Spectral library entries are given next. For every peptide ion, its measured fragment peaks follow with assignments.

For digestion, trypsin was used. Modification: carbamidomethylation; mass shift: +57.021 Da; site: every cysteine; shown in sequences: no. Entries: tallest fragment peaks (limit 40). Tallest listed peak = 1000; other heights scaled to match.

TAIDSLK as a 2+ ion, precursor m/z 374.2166
* 86.102 ... 583
* 130.086 ... 468 (y1-NH3+)
* 145.102 ... 982
* 145.111 ... 389
* 147.116 ... 513
* 157.138 ... 389
* 173.091 ... 292 (b2+)
* 185.128 ... 292
* 229.123 ... 389
* 260.198 ... 486 (y2+)
* 269.004 ... 539
* 269.995 ... 399
* 298.141 ... 195
* 316.163 ... 875
* 347.249 ... 195
* 369.173 ... 195
* 401.254 ... 195
* 462.249 ... 778 (y4+)
* 508.313 ... 195
* 575.332 ... 1000 (y5+)
* 575.377 ... 486
* 646.381 ... 710 (y6+)
* 646.438 ... 221
* 667.412 ... 221
How sure: highly likely